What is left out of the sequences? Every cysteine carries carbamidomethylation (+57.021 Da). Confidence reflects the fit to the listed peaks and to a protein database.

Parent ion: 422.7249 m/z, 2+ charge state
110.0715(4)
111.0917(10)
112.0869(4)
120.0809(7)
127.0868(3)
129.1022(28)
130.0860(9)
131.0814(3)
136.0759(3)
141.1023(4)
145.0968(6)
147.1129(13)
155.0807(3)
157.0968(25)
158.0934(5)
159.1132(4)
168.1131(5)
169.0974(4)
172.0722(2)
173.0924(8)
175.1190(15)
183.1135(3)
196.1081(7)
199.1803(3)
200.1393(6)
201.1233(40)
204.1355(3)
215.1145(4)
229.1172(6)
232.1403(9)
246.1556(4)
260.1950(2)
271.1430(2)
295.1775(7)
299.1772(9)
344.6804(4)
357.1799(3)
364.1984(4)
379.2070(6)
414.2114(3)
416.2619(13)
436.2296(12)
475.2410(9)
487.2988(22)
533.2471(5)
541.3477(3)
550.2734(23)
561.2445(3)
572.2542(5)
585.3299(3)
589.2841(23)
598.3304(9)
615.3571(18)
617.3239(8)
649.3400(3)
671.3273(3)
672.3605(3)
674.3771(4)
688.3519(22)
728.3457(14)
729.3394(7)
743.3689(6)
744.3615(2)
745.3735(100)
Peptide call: VGAWGAAGR
P(correct): 0.99
Modified residues: none; Elemental formula: C37H57N13O10; Theoretical neutral mass: 843.4351 Da; Mass error: +0.1 ppm; Bonds covered: 5 of 8; Precursor neutral mass: 843.435 Da
Annotation: 745.3735 y8 | 129.1022 a2 | 157.0968 b2 | 688.3519 y7 | 175.1190 y1 | 728.3457 y8-NH3 | 232.1403 y2 | 200.1393 a3 | 158.0934 y1-NH3 | 215.1145 y2-NH3 | 112.0869 Imm-R-NH3 | 344.6804 y7^2 | 414.2114 b4 | 671.3273 y7-NH3

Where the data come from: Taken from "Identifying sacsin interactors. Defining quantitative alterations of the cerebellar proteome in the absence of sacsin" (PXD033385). The study covers Homo sapiens and Mus musculus. Mouse cerebellum lysed in 8 M urea, in-solution trypsin digestion, label-free nLC-ESI-MS/MS on Orbitrap Exploris 480; sacsin immunoprecipitation eluates from differentiated SH-SY5Y cells analysed on Q Exactive HF. Recorded for this sample: strain: C57BL/6; material: cerebellum; genotype: Sacs knockout; extract: whole tissue lysate (8 M urea); method: Orbitrap Exploris 480. Digest: trypsin. The fragments were produced by HCD.